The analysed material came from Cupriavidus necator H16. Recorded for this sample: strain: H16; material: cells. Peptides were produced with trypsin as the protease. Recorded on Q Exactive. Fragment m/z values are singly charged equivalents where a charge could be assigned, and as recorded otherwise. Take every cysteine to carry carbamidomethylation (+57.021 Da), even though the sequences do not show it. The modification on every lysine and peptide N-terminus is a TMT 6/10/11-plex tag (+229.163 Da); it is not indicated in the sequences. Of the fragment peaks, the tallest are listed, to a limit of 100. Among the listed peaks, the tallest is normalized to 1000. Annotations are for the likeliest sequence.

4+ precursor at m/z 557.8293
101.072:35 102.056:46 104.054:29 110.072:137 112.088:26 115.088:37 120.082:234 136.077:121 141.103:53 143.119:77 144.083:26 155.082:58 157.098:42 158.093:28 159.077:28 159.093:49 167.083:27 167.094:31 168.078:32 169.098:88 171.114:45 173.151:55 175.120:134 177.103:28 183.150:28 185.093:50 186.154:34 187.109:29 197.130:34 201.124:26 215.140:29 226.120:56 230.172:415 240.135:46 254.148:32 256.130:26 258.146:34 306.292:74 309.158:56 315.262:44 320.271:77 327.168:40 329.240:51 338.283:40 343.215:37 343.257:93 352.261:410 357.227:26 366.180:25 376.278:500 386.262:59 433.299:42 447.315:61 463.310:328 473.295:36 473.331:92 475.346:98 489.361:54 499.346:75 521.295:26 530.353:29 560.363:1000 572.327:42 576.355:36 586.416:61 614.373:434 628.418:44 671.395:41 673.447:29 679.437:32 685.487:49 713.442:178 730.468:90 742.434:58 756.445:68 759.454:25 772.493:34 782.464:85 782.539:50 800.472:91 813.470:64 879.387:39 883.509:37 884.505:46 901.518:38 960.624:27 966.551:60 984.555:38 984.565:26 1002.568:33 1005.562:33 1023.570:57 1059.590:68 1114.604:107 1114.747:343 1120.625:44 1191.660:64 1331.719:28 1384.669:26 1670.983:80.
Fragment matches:
376.278  y1
463.310  y2
560.363  y3
673.447  y4
730.468  y5
329.240  b1
386.262  b2
499.346  b3
614.373  b4
713.442  b5
800.472  b6
901.518  b7
1002.568  b8
1059.590  b9
357.227  y5-NH3 2+
576.355  y10-H2O 2+
782.464  b6-H2O
883.509  b7-H2O
984.555  b8-H2O
226.120  GPA internal
240.135  PAA internal
256.130  TGP internal
258.146  SIG internal
327.168  TGPA internal
230.172  whole tag
Proposed peptide: VGIDVSTTGPAASIGIPSK
Posterior probability: 99%
Chemical formula: C93[13C]8H172N22[15N]2O31
Calculated monoisotopic mass: 2227.2829 Da
Bond coverage: 14 of 18
Protein match: ABC transporter substrate-binding protein (H16_A3003, Q0K7E2)
Residues: 28-46
Precursor neutral mass: 2227.288 Da
Order not fixed by the main ion series: P10-I14